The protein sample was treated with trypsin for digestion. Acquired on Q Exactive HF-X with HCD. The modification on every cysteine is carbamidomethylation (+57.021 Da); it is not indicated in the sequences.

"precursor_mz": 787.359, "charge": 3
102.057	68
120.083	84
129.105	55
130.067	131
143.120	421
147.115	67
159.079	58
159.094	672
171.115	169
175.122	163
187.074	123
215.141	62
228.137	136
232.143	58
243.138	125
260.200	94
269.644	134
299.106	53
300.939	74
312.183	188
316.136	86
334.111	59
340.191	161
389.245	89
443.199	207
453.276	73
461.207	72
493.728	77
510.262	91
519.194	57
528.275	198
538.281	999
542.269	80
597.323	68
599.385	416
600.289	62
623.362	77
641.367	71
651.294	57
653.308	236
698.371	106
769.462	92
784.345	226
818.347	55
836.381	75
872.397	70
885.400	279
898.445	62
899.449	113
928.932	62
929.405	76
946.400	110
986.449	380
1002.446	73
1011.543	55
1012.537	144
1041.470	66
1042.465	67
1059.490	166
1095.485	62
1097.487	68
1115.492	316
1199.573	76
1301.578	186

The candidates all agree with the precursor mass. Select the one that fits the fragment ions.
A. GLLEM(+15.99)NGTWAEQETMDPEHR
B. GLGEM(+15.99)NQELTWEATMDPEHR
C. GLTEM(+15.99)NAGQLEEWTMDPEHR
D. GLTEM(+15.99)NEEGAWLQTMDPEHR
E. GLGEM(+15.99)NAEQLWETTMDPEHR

The answer is GLGEM(+15.99)NAEQLWETTMDPEHR, option E.

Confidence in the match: confident, 99%
Fragment ions:
102.057 imm E
143.120 a2
159.079 internal-GE-CO
159.094 imm W
171.115 b2
175.122 y1
187.074 internal-GE
228.137 b3
269.644 y4(2+)
312.183 y2
316.136 internal-WE
334.111 internal-GEM(+15.99)
443.199 y7(2+)
493.728 y8(2+)
538.281 y4
651.294 y10(2+)
653.308 y5
784.345 y6
818.347 b8
836.381 y13(2+)
885.400 y7
928.932 y15(2+)
946.400 b9
986.449 y8
1002.446 y16(2+)
1042.465 b10-NH3
1059.490 b10
1095.485 y18(2+)
1097.487 y9-H2O
1115.492 y9
1301.578 y10